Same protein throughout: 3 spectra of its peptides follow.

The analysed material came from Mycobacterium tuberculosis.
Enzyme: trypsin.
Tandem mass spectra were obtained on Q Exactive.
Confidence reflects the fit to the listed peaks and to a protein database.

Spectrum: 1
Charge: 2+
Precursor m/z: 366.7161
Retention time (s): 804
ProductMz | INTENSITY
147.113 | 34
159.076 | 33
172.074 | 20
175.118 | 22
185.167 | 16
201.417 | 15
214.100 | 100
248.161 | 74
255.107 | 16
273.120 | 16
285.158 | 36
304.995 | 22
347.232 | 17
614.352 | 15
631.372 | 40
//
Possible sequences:
1. TGNLVTK [99%]
Interpreted peaks:
* 147.113 = y1+
* 248.161 = y2+
* 347.232 = y3+
* 631.372 = y6+
* 159.076 = b2+
* 273.120 = b3+
* 614.352 = y6-NH3+
* 255.107 = b3-H2O+
* 172.074 = internal-GN
* 285.158 = internal-GNL

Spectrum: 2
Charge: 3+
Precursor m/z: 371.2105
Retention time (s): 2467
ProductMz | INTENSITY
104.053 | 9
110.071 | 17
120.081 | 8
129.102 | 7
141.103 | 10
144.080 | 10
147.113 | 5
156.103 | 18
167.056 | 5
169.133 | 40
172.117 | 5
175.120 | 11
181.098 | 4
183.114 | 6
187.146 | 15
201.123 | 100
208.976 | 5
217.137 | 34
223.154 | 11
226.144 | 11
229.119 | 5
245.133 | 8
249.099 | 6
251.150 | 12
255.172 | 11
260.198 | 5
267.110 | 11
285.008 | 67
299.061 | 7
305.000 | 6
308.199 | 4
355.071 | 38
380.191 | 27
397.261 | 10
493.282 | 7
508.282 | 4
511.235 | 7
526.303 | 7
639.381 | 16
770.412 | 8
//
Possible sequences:
1. DIIMLEHIK [99%]
Interpreted peaks:
* 147.113 = y1+
* 260.198 = y2+
* 397.261 = y3+
* 526.303 = y4+
* 639.381 = y5+
* 770.412 = y6+
* 229.119 = b2+
* 129.102 = y1-H2O+
* 508.282 = y4-H2O+
* 201.123 = a2+
* 380.191 = internal-LEH
* 493.282 = internal-LEHI
* 511.235 = internal-MLEH
* 104.053 = Imm-M
* 110.071 = Imm-H

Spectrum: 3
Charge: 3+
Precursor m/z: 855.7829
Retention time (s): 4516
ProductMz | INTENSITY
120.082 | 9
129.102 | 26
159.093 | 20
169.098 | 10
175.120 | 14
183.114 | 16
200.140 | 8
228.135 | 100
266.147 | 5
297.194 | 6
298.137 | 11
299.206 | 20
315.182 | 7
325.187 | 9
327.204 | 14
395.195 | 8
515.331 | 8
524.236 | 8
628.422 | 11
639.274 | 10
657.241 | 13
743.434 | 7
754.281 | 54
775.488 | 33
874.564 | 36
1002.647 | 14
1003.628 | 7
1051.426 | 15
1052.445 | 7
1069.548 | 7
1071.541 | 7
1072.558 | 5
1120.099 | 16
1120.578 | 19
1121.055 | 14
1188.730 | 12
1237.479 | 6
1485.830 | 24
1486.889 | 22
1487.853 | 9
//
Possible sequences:
1. AGVVPPAEEDDPAEWKVFLNLLR [99%]
Interpreted peaks:
* 175.120 = y1+
* 515.331 = y4+
* 628.422 = y5+
* 775.488 = y6+
* 874.564 = y7+
* 1002.647 = y8+
* 1188.730 = y9+
* 743.434 = y12++
* 1071.541 = y18++
* 228.135 = b3+
* 327.204 = b4+
* 200.140 = a3+
* 169.098 = internal-PA
* 315.182 = internal-WK
* 395.195 = internal-PPAE
* 524.236 = internal-PPAEE
* 657.241 = internal-PAEEDD
* 120.082 = Imm-F
* 159.093 = Imm-W

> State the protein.
Adenosylhomocysteinase (ahcY, P9WGV3).

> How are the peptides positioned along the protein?
TGNLVTK (2-8), AGVVPPAEEDDPAEWKVFLNLLR (173-195), DIIMLEHIK (342-350).

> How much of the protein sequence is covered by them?
Covered residues: 39/495 (8%).